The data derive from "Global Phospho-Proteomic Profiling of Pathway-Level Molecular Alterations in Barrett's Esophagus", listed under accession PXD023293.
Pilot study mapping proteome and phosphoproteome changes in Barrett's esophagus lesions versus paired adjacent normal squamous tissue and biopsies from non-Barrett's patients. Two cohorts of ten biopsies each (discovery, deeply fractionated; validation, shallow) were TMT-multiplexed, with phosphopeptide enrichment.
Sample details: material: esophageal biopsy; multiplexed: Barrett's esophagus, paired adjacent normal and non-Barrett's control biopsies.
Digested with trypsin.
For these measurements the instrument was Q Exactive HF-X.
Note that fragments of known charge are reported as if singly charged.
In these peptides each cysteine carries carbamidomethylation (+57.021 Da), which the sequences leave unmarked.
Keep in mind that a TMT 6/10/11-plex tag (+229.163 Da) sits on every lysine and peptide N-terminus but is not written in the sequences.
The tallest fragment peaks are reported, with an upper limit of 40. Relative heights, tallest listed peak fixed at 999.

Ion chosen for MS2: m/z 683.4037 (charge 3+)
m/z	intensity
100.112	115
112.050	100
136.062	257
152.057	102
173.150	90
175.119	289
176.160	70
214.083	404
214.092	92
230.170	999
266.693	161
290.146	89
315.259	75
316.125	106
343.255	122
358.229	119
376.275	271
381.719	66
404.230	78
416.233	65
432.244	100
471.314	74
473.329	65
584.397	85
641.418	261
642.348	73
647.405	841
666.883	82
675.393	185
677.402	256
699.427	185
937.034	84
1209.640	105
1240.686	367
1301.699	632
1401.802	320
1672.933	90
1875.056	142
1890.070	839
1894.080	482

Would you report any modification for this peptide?
Yes (deamidation on N8).

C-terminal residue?
Lysine (K).

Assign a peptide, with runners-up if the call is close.
1) QLIDKETN(deam)DRK - 99%

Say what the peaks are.
m/z 230.17: cleaved tag
m/z 647.41: y3
m/z 1401.80: b8
m/z 376.28: y1
m/z 677.40: precursor-H2O^3+
m/z 699.43: b4
m/z 675.39: y7^2+
m/z 266.69: y2^2+
m/z 358.23: b1
m/z 432.24: y5^2+
m/z 1672.93: b10
m/z 584.40: b3
m/z 666.88: y7-NH3^2+
m/z 471.31: b2
m/z 381.72: y4^2+

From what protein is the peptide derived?
Desmoplakin (DSP, P15924), residues 1488 to 1498.

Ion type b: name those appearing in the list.
b1, b2, b3, b4, b8 and b10.